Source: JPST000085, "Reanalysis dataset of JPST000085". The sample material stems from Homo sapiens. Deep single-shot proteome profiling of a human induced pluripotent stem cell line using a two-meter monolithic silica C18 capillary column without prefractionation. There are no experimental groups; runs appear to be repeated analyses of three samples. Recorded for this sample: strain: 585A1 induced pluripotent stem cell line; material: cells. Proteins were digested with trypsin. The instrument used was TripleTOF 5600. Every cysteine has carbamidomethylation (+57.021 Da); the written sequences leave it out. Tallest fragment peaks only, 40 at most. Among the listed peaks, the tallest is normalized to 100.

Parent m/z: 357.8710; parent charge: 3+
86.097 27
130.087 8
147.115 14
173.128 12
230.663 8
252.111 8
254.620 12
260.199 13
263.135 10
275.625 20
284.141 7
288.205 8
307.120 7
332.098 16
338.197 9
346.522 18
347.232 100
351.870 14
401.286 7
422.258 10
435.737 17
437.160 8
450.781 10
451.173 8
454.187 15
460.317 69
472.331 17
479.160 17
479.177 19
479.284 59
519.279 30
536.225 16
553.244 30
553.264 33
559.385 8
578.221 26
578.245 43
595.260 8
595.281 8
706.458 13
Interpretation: NGGHFVISIK (high, 99%)
Theoretical neutral mass: 1070.5873 Da
Precursor mass error: +3.6 ppm
Matched intensity: 47%
Bond coverage: 9 of 9
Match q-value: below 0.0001
Neutral mass: 1070.591 Da
Residues the ladder does not order: none
Ions assigned:
- imm L/I, 86.097
- y1-NH3, 130.087
- y1, 147.115
- y4(2+), 230.663
- internal GGH, 252.111
- y2, 260.199
- y3, 347.232
- p-H2O(3+), 351.870
- y7(2+), 422.258
- y8(2+), 450.781
- y4, 460.317
- y9(2+), 479.284
- y5, 559.385
- b6-NH3, 595.260
- y6, 706.458